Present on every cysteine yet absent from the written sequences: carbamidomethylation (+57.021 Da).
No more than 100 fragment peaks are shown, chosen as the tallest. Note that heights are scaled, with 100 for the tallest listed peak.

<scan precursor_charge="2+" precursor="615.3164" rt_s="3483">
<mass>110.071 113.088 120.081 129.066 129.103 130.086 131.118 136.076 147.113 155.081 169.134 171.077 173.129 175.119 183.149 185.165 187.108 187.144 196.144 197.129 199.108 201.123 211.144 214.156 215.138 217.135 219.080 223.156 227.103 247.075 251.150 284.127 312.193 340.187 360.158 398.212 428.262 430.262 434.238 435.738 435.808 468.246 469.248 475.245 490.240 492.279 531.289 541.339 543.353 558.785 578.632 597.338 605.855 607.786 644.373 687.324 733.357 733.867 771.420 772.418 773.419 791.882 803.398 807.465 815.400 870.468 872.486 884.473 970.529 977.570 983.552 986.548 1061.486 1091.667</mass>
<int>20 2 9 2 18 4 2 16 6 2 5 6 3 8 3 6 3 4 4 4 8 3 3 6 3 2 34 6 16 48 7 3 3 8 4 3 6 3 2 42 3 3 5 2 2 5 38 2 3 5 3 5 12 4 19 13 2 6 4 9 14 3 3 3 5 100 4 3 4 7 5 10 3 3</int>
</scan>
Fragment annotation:
175.119 y1
434.238 y4
531.289 y5
644.373 y6
773.419 y7
870.468 y8
435.738 y8 2+
983.552 y9
492.279 y9 2+
247.075 b2
360.158 b3
219.080 a2
183.149 internal LP-CO
199.108 internal PE-CO
211.144 internal LP
227.103 internal PE
340.187 internal LPE
Top hit: DMLPELPSATR
Match confidence: 99%
Modified residues: none
Molecular formula: C52H88N14O18S
Monoisotopic mass: 1228.6122 Da
Share of listed intensity explained: 55%
Backbone bonds with an ion: 7 of 10
Organism: Mus musculus
Observed mass: 1228.618 Da
Residues whose order the peaks leave open: D1-M2, S8-T10

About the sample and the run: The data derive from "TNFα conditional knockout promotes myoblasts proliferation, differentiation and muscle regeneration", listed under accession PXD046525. Derived from Mus musculus. Sample details: material: primary myoblasts; genotype: floxed control (Tnf flox); time: 2 days differentiation; extract: cytoplasmic protein fraction. Proteins were digested with trypsin. Peptides were fragmented with HCD and the spectra were recorded on Orbitrap Exploris 480.